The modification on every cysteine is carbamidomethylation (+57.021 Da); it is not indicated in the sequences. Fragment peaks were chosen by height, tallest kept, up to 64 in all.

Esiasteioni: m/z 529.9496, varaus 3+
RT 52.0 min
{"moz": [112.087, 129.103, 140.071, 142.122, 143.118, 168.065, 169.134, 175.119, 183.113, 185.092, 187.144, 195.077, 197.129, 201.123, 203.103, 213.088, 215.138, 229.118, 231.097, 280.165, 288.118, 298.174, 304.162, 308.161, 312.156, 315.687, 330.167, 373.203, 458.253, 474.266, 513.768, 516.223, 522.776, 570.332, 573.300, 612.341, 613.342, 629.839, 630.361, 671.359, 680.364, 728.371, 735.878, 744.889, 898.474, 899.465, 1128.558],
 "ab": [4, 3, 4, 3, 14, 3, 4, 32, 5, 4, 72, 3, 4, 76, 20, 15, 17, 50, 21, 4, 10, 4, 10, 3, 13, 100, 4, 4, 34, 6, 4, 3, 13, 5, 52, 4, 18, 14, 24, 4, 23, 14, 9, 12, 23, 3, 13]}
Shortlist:
* VETITEGLDGLRER: 99%
Theoretical neutral mass: 1586.8264 Da | Mass error: +0.4 ppm | Share of listed intensity explained: 89% | Protein: Probable fructose-bisphosphate aldolase class 1 (HYPDE_35828, N0B989) | Residues: 112-125 | Order not fixed by the main ion series: G7-L8, G10-R12
Ions assigned: y1 at 175.12 | y2 at 304.16 | y5 at 630.36 | y5++ at 315.69 | y6++ at 373.20 | y8++ at 458.25 | y9++ at 522.78 | y10++ at 573.30 | y11++ at 629.84 | y12++ at 680.36 | y13++ at 744.89 | b2 at 229.12 | b3 at 330.17 | y5-NH3 at 613.34 | y6-NH3 at 728.37 | y8-NH3 at 898.47 | y9-H2O++ at 513.77 | y12-H2O++ at 671.36 | y13-H2O++ at 735.88 | b3-H2O at 312.16 | a2 at 201.12 | int. TI-CO at 187.14 | int. TI-H2O at 197.13 | int. ET-CO at 203.10 | int. ET-H2O at 213.09 | int. TI at 215.14 | int. ET at 231.10 | int. TEG at 288.12 | Imm-R-NH3 at 112.09

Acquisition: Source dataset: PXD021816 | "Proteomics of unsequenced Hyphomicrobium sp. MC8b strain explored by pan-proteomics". The sample was obtained from Hyphomicrobium sp. MC8b. Experimental condition: strain: MC8b; material: cells; medium: mineral minimal medium; time: exponential phase; genome: PRJEB40967. Proteins were proteolysed with trypsin. Mass spectrometer used: Q Exactive HF.